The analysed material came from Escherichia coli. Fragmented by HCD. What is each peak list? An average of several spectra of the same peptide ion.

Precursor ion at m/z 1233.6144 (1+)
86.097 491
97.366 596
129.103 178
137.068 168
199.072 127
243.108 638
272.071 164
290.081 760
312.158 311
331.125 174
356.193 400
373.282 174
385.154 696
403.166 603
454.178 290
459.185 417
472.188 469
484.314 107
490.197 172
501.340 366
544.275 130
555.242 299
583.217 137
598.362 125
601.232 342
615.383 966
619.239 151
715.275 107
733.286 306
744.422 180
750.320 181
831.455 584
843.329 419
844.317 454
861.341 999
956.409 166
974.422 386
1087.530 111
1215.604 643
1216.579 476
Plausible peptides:
1) EC(+57.02)ISENQILK (confidence 99%)
Chemical formula: C51H88N14O19S | Source protein: Anaerobic glycerol-3-phosphate dehydrogenase subunit A (glpA, P0A9C0) | Protein positions: 70-79
Fragment matches: 86.097 immonium L/I; 129.103 y1-H2O; 243.108 int NQ; 290.081 b2; 331.125 int SEN; 356.193 int NQI; 373.282 y3; 403.166 b3; 459.185 int SENQ; 490.197 b4; 501.340 y4; 598.362 y5-NH3; 601.232 b5-H2O; 615.383 y5; 619.239 b5; 715.275 b6-H2O; 733.286 b6; 744.422 y6; 831.455 y7; 843.329 b7-H2O; 844.317 b7-NH3; 861.341 b7; 956.409 b8-H2O; 974.422 b8; 1215.604 precursor-H2O; 1216.579 precursor-NH3